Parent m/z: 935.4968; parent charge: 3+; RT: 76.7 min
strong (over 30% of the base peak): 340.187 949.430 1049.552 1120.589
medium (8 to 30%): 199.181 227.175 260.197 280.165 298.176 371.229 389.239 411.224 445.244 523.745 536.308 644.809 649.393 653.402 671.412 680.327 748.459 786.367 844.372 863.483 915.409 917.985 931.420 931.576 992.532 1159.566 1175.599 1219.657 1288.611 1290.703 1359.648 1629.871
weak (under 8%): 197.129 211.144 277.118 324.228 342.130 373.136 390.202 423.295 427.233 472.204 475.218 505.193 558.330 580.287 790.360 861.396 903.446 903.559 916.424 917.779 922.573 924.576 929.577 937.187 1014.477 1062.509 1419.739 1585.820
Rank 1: LIPVTFPEDYPLEAVAGEDVLFEIK [99%]
Modifications: none
Theoretical neutral mass: 2803.4572 Da
Backbone bonds with an ion: 17 of 24
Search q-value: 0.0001
Taxon: Synechocystis sp.
Observed mass: 2803.469 Da
Order taken from the database: T5-F6, P7-Y10, P11-L12, I24-K25
Peaks accounted for:
internal-PV	197.129
a2	199.181
internal-IP	211.144
b2	227.175
y2	260.197
internal-FE	277.118
internal-PVT-H2O	280.165
internal-PVT	298.176
b3	324.228
internal-PLE	340.187
internal-PED	342.130
y3-H2O	371.229
internal-AGED	373.136
y3	389.239
internal-LFE	390.202
internal-PLEA	411.224
b4	423.295
internal-PVTF	445.244
internal-TFPE	475.218
internal-PEDY	505.193
y4	536.308
y5	649.393
b6-H2O	653.402
b6	671.412
y6	748.459
y7	863.483
y8	992.532
y9	1049.552
y10	1120.589
b10	1175.599
y11	1219.657
y12	1290.703
y13	1419.739
b14	1585.820
y15	1629.871

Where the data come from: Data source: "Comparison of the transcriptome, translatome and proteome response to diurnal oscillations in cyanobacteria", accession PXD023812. Taxonomy: Synechocystis sp. PCC 6803 substr. GT-I. Experimental condition: strain: PCC 6803 substrain GT-I; material: cells; medium: BG-11; setting: turbidostat photobioreactor, artificial day-night light regime, 7% CO2. Digestion enzyme: trypsin. Acquired on Q Exactive HF with HCD.